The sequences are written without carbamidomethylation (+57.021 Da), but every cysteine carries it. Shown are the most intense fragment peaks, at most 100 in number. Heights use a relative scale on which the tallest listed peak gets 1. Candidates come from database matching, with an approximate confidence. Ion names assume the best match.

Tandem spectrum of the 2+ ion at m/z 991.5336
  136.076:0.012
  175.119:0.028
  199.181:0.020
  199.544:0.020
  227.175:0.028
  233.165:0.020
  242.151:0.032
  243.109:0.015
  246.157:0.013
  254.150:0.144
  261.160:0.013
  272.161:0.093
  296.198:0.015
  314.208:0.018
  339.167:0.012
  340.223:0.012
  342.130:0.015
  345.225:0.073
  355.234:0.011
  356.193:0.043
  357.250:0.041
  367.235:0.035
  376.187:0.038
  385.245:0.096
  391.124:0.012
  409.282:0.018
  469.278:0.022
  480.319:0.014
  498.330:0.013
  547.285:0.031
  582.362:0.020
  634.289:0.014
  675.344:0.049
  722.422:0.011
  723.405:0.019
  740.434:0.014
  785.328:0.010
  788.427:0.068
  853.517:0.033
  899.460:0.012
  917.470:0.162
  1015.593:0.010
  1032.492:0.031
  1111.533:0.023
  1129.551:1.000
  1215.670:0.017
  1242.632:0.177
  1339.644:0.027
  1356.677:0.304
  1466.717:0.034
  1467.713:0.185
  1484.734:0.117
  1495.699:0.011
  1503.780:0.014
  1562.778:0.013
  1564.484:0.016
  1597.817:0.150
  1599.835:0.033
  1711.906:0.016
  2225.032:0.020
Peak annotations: {"175.119": "y1", "246.157": "y2", "345.225": "y3", "547.285": "y5", "675.344": "y6", "788.427": "y7", "917.470": "y8", "1032.492": "y9", "1129.551": "y10", "1242.632": "y11", "1356.677": "y12", "1484.734": "y13", "1597.817": "y14", "272.161": "b3", "385.245": "b4", "498.330": "b5", "740.434": "b7", "853.517": "b8", "899.460": "y8-H2O", "1111.533": "y10-H2O", "1339.644": "y12-NH3", "1466.717": "y13-H2O", "1467.713": "y13-NH3", "254.150": "b3-H2O", "367.235": "b4-H2O", "480.319": "b5-H2O", "722.422": "b7-H2O", "723.405": "b7-NH3", "357.250": "a4", "199.181": "int. II-CO", "227.175": "int. II", "242.151": "int. LQ", "243.109": "int. QN", "296.198": "int. SII-H2O", "314.208": "int. SII", "342.130": "int. PDE", "355.234": "int. ILQ", "356.193": "int. LQN", "469.278": "int. ILQN"}
Proposed sequence: ASIILQNLPDEIQSDVAR - high
Modifications: none
Elemental formula: C85H144N24O30
Theoretical neutral mass: 1981.0480 Da
Precursor error: +2.3 ppm
Bond coverage: 14 of 17
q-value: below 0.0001
From protein: Flagellar motor switch protein FliG (fliG, A0A0B7GV22)
Neutral mass: 1981.053 Da
Order not shown by the fragments: A1-I3, S14-D15

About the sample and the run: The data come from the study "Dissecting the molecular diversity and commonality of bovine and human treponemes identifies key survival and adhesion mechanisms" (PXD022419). Conditions of this sample: organism: Treponema phagedenis; material: cell pellet. Cleaved with trypsin. The experiment used Q Exactive as its mass spectrometer.